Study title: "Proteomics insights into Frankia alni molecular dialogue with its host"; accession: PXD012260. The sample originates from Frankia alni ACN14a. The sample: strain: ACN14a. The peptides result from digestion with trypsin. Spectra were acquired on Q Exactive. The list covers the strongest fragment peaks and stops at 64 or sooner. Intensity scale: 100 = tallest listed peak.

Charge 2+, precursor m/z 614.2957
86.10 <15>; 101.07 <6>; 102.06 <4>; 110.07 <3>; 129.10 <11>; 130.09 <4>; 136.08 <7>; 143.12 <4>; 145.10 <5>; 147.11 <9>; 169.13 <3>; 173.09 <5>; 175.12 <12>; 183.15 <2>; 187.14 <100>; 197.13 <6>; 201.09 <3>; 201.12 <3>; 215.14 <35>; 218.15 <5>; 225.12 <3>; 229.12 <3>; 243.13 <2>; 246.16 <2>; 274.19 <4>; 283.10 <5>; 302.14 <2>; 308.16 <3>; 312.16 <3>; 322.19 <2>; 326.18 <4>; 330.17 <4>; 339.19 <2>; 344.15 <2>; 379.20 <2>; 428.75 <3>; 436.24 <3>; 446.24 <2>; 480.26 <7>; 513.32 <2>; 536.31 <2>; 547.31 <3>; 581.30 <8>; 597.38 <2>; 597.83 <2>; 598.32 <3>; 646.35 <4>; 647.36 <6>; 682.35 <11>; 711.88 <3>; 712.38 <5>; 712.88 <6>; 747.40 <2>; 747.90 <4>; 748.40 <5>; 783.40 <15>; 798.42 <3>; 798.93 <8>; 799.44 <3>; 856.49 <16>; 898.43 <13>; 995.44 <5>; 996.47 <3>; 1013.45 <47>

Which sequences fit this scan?
TLDDTTTGTFR
Probability: 99%

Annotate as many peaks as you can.
86.10: L/I immonium | 175.12: y1 | 187.14: a2 | 197.13: b2-H2O | 201.12: internal LD-CO | 215.14: b2 | 229.12: internal LD | 312.16: b3-H2O | 322.19: y2 | 330.17: b3 | 480.26: y4 | 581.30: y5 | 682.35: y6 | 783.40: y7 | 898.43: y8 | 995.44: y9-H2O | 1013.45: y9

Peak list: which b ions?
b2 and b3.

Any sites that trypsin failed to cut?
The peptide contains none.

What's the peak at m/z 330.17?
The ion b3 gives the peak at m/z 330.17; it corresponds to the first 3 residues (TLD), charge 1+.